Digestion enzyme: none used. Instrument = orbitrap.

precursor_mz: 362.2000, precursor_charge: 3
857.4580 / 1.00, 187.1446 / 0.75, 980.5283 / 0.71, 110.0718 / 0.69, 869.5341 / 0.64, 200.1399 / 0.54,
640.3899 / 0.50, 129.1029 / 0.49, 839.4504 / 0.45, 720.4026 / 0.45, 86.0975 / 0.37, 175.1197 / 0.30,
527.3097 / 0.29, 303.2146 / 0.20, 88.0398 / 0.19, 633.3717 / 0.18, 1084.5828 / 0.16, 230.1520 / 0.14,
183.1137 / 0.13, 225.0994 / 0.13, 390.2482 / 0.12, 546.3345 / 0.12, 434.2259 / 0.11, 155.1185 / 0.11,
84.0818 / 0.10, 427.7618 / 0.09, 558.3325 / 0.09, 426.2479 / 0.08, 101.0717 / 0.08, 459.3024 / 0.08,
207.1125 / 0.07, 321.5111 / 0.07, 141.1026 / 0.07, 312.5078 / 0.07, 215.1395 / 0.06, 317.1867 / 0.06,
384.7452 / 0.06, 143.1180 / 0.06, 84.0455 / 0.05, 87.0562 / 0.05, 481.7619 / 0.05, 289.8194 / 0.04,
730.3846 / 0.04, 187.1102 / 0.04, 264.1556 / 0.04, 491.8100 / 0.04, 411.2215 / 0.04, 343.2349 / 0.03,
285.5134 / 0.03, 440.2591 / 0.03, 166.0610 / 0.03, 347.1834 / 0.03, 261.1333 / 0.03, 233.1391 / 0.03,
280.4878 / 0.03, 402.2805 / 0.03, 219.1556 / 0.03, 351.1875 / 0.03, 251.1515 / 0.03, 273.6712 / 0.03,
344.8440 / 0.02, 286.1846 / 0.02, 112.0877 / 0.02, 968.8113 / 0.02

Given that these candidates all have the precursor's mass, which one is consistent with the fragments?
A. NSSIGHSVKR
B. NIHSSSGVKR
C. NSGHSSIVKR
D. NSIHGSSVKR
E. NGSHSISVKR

B, NIHSSSGVKR. In terms of matched b and y ions, the counts are 3 for A, 11 for B, 3 for C, 5 for D and 3 for E.

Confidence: very strong
Labelled peaks: 175.1197 (y(1)), 303.2146 (y(2)), 402.2805 (y(3)), 459.3024 (y(4)), 230.1520 (y(4)++), 546.3345 (y(5)), 273.6712 (y(5)++), 633.3717 (y(6)), 317.1867 (y(6)++), 720.4026 (y(7)), 857.4580 (y(8)), 286.1846 (y(2)-NH3), 839.4504 (y(8)-H2O), 347.1834 (b(3)-H2O), 87.0562 (a(1)), 200.1399 (a(2)), 1084.5828 (p), 225.0994 (int HS), 251.1515 (int IH), 84.0818 (Imm-K-NH3), 86.0975 (Imm-L/I), 110.0718 (Imm-H), 112.0877 (Imm-R-NH3)